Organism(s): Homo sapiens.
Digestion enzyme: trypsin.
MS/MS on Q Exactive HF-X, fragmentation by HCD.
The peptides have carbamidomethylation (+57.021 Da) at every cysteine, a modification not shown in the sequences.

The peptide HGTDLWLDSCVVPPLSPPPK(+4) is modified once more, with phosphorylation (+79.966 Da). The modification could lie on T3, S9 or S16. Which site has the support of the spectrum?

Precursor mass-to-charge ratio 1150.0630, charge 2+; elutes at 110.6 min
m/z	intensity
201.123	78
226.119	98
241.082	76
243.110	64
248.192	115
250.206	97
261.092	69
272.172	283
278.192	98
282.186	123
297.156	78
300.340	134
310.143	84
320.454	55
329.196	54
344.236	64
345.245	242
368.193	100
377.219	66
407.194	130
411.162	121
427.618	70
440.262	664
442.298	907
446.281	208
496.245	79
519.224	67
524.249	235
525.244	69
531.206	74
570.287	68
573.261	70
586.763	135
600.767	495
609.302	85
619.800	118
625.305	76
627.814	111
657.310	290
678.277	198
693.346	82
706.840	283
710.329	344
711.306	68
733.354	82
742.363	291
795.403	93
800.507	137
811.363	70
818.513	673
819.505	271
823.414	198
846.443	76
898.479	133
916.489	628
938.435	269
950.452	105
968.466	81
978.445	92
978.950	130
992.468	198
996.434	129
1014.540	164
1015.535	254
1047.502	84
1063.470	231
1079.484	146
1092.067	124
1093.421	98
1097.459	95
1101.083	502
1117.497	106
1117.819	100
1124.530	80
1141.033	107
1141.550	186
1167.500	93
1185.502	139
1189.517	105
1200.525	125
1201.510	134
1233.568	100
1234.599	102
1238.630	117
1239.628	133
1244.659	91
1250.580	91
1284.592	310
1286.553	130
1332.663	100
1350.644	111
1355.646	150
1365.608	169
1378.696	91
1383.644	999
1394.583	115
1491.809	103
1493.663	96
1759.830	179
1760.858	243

Site: S16. Peptide: HGTDLWLDSCVVPPLS(ph)PPPK(+4). For y8+ at 916.489, b10+ at 1185.502 and b12+ at 1383.644, S16 gives a match and placement on S9 gives none. Modification at S16 explains b6+ at 710.329, y8+ at 916.489 and b12+ at 1383.644; modification at T3 does not.

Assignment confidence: firm, 99%
Identified fragments: 248.192: y2+, 345.245: y3+, 411.162: b4+, 442.298: y4+, 524.249: b5+, 609.302: y5+, 710.329: b6+, 795.403: y14++, 818.513: y8-H3PO4+, 823.414: b7+, 898.479: y8-H2O+, 916.489: y8+, 938.435: b8+, 1101.083: p-H3PO4++, 1141.550: p-NH3++, 1167.500: b10-H2O+, 1185.502: b10+, 1355.646: a12+, 1383.644: b12+, 1491.809: y14-H3PO4+